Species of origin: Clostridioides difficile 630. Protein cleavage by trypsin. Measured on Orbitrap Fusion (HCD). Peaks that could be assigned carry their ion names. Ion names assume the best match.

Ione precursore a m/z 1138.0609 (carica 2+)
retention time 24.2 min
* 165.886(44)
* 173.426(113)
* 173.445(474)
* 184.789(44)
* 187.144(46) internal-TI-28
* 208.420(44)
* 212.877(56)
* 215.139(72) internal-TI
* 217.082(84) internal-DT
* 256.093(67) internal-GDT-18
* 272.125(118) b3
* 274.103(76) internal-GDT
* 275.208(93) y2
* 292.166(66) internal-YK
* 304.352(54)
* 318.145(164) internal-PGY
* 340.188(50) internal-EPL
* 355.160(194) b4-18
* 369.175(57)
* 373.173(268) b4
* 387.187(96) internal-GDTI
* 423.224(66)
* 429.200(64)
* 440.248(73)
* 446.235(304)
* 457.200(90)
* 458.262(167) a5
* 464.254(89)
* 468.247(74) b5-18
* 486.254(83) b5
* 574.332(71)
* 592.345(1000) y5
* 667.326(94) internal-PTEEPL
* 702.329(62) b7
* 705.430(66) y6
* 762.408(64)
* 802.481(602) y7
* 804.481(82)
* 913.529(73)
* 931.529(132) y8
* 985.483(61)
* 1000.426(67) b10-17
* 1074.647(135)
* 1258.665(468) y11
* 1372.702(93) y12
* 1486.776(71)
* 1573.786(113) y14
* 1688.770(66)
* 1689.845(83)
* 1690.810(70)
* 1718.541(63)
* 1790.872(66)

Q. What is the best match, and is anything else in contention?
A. VGDTITDSNNPTEEPLPGYKK - 0.99

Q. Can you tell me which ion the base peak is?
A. m/z: 592.345 | Ion: y5 | Description: the last 5 residues (PGYKK), charge 1+